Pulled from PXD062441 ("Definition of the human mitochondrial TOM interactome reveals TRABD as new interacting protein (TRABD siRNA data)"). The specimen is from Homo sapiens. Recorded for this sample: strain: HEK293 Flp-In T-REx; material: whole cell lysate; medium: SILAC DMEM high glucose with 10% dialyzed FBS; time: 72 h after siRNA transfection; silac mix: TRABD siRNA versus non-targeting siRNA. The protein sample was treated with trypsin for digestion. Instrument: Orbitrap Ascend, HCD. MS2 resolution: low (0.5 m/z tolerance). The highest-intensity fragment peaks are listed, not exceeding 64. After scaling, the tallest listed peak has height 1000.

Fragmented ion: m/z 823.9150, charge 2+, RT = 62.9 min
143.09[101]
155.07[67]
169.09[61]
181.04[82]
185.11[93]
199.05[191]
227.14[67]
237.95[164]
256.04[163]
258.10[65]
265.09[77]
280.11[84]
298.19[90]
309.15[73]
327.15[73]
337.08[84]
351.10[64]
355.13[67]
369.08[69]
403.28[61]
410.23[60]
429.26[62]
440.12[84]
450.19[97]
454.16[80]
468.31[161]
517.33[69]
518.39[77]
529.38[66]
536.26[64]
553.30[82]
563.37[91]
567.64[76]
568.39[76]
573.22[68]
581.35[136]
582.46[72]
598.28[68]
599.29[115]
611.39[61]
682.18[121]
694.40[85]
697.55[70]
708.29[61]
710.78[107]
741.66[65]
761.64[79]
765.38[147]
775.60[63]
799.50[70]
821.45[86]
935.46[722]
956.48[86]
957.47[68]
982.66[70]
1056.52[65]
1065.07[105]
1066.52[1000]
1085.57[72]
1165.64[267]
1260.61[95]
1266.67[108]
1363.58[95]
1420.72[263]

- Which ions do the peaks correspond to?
  y1 +R(+10) = 185.11; y5 = 708.29; y6 +G = 765.38; y8 +LG = 935.46; y8++ = 468.31; y9 +M = 1066.52; y10 +V = 1165.64; y11 +T = 1266.67; y12 +P = 1363.58; y13 +G = 1420.72; y13++ = 710.78; b2 +LL = 227.14; b6 = 581.35; b6-H2O = 563.37; b7-H2O = 694.40

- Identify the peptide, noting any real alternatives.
  LLGPTVMLGGC(cam)EFSR(+10) - 99%

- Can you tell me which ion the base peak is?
  mz=1066.52; ion=y9; description=the last 9 residues (MLGGCEFSR), charge 1+

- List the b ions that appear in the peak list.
  b2 and b6.